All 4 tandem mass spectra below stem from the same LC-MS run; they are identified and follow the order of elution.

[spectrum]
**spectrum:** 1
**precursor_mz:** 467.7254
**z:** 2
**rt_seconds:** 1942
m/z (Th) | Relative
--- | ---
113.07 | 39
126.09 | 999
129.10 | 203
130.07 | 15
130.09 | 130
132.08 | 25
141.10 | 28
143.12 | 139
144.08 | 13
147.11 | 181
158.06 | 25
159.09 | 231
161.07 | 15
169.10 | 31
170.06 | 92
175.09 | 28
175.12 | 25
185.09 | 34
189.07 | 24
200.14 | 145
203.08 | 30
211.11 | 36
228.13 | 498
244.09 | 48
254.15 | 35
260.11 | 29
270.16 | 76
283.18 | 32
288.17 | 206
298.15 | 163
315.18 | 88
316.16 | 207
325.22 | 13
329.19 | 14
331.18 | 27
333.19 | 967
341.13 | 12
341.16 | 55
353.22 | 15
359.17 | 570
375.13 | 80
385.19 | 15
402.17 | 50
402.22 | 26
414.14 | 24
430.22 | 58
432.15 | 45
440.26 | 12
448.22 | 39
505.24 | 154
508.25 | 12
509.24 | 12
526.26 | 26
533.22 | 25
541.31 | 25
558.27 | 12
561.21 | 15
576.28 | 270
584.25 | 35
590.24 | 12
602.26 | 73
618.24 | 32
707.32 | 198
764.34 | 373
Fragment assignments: y1 = 147.11 | y2 = 333.19 | y3 = 448.22 | y4 = 505.24 | y5 = 576.28 | y6 = 707.32 | y7 = 764.34 | b2 = 228.13 | b3 = 359.17 | b6 = 602.26 | y1-H2O = 129.10 | y1-NH3 = 130.09 | y2-H2O = 315.18 | y2-NH3 = 316.16 | y5-H2O = 558.27 | b2-NH3 = 211.11 | b3-H2O = 341.16 | b6-H2O = 584.25 | a1 = 143.12 | a2 = 200.14 | a3 = 331.18 | int GM-CO = 161.07 | int MA-CO = 175.09 | int GM = 189.07 | int MA = 203.08 | int AGD = 244.09 | int GMA = 260.11 | int MAGD = 375.13 | Imm-W = 159.09
Suggested sequence: [Acetyl]-KGMAGDWK (confidence 0.99)
Matched intensity: 68%

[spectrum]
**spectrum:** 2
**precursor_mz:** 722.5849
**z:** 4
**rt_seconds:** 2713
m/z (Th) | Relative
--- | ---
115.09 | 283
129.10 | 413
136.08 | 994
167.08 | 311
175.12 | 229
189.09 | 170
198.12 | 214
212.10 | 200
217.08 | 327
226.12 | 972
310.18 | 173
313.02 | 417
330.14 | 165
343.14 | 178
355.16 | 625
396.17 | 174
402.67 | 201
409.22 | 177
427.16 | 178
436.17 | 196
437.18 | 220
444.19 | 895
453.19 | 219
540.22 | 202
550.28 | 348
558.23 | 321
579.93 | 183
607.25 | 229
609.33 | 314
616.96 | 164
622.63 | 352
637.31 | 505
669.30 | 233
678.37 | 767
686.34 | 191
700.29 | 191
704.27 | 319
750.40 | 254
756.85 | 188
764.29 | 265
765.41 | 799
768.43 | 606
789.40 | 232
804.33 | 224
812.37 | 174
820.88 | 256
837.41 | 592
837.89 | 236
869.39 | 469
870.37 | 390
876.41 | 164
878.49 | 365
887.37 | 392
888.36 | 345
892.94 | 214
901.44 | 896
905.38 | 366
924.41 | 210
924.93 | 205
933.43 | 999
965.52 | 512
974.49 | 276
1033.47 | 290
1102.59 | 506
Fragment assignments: y5 = 678.37 | y6 = 765.41 | y7 = 878.49 | y8 = 965.52 | y9 = 1102.59 | y13 2+ = 820.88 | y15 2+ = 933.43 | y15 3+ = 622.63 | b2 = 212.10 | b3 = 343.14 | b4 = 444.19 | b5 = 558.23 | y1-H2O = 129.10 | y13-NH3 2+ = 812.37 | y15-CH4SO 2+ = 901.44 | y15-NH3 2+ = 924.93 | b4-NH3 = 427.16 | b5-H2O = 540.22 | b6-NH3 = 704.27 | b7-H2O = 804.33 | b8-H2O = 905.38 | int PMT = 330.14 | int PQE = 355.16 | int PMTNY = 607.25 | int PQEFM[Oxidation]D = 764.29 | Imm-Y = 136.08
Suggested sequence: NPMTNYTTVPQEFM[Oxidation]DHSISPFMRK (confidence 0.90)
Matched intensity: 50%

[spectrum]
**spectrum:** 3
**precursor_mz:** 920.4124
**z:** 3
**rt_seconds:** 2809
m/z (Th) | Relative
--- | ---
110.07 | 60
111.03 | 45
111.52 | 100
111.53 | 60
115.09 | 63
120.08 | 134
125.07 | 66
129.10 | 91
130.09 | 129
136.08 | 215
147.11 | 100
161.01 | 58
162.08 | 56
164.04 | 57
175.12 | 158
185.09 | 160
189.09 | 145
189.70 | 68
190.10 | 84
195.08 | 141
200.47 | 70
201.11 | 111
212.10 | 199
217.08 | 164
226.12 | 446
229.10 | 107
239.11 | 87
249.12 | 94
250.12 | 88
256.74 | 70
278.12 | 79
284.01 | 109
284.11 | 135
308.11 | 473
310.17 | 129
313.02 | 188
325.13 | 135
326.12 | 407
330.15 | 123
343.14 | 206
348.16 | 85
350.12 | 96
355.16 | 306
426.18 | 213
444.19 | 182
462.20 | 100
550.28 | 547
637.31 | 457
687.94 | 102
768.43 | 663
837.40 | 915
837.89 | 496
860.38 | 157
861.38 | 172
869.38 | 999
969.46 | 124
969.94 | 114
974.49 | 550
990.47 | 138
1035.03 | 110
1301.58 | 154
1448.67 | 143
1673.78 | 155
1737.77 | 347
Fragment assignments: y1 = 175.12 | y4 = 550.28 | y5 = 637.31 | y8 = 974.49 | y14 = 1737.77 | y14 2+ = 869.38 | b2 = 212.10 | b3 = 343.14 | b4 = 444.19 | y12-CH4SO = 1448.67 | y14-H2O 2+ = 860.38 | b2-NH3 = 195.08 | b3-H2O = 325.13 | b3-NH3 = 326.12 | b4-H2O = 426.18 | int SP = 185.09 | int PM-CO = 201.11 | int PQ = 226.12 | int PM = 229.10 | int NY-CO = 250.12 | int NY = 278.12 | int PMT = 330.15 | int PQE = 355.16 | Imm-H = 110.07 | Imm-F = 120.08 | Imm-Y = 136.08
Suggested sequence: NPMTNYTTVPQEFM[Oxidation]DHSISPFMR (confidence 0.90)
Matched intensity: 52%

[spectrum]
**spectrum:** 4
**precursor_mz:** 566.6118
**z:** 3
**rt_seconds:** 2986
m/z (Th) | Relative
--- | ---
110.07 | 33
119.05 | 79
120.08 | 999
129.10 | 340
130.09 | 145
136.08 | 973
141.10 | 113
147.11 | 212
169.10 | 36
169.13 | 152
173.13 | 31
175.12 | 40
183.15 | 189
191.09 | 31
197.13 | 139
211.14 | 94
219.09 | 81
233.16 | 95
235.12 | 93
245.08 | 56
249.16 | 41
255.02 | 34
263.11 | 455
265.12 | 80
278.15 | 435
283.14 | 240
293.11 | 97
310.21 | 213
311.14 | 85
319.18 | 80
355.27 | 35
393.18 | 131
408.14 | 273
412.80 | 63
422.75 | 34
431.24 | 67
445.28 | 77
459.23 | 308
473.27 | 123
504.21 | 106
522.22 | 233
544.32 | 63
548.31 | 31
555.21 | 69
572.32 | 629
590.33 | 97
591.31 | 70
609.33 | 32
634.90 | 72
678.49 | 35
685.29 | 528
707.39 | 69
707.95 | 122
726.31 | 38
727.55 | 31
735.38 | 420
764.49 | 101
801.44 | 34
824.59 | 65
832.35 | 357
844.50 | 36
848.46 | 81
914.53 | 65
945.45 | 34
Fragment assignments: y1 = 147.11 | y2 = 278.15 | y3 = 393.18 | y4 = 522.22 | y5 = 685.29 | y6 = 832.35 | b5 = 590.33 | y1-H2O = 129.10 | y1-NH3 = 130.09 | y4-H2O = 504.21 | b2-H2O = 263.11 | b4-H2O = 459.23 | b5-H2O = 572.32 | b6-H2O = 735.38 | b7-H2O = 848.46 | int PV-CO = 169.13 | int PV = 197.13 | int HP = 235.12 | int ED = 245.08 | int YE-CO = 265.12 | int FY-CO = 283.14 | int YE = 293.11 | int PVL = 310.21 | int FY = 311.14 | int YED = 408.14 | int FYED = 555.21 | Imm-H = 110.07 | Imm-F = 120.08 | Imm-Y = 136.08
Suggested sequence: [Acetyl]-THPVLYLFYEDMK (confidence 0.99)
Matched intensity: 78%

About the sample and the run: Source species: Homo sapiens. The peptides result from digestion with trypsin. The fragments were produced by HCD.